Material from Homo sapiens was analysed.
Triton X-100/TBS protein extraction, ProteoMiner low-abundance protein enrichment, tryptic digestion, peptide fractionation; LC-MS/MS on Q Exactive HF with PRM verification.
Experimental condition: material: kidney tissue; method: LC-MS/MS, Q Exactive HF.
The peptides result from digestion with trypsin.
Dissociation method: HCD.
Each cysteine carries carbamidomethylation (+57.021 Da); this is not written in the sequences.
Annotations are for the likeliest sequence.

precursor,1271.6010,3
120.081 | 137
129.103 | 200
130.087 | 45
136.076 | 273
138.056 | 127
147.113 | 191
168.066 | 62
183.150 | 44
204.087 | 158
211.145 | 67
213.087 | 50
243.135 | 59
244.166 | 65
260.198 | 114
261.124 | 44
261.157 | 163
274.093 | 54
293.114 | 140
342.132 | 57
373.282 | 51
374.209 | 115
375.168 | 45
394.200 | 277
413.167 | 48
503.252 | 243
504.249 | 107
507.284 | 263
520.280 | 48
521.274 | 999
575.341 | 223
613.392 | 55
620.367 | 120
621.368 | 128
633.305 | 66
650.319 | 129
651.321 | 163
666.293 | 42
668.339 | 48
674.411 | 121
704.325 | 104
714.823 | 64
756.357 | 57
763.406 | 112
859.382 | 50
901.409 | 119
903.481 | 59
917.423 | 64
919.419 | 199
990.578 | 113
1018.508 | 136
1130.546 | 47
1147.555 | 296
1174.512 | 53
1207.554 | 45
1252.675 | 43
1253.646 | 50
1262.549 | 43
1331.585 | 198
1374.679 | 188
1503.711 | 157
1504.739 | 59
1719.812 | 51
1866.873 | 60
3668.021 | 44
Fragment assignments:
y1+ +K: 147.113
y2+ +L: 260.198
y3+ +I: 373.282
y5+ +SD: 575.341
y6+ +V: 674.411
y8+ +ND: 903.481
y9+ +D: 1018.508
y10+ +E: 1147.555
y12+ +NL: 1374.679
y13+ +E: 1503.711
b6+: 756.357
b7+ +Y: 919.419
b11+: 1331.585
b11++: 666.293
b12++ +P: 714.823
b15++ +LYE: 917.423
y1-H2O+: 129.103
y1-NH3+: 130.087
b7-H2O+: 901.409
internal PDE: 342.132
internal PLY: 374.209
internal PDEA: 413.167
internal PLYE: 503.252
internal KYPD: 504.249
internal PLYEIF: 763.406
immonium F: 120.081
immonium Y: 136.076
Candidates:
#1 FTYSEKYPDEAPLYEIFSQENLEDNDVSDILK selected as M+1 [80%]
#2 FTYSEKYPDEAPLYEIFSQ(deam)ENLEDNDVSDILK [10%]
Deamidation and a 13C precursor both add about 1 Da.
Taxon: Homo sapiens
Neutral mass: 3811.781 Da (M+1 peak)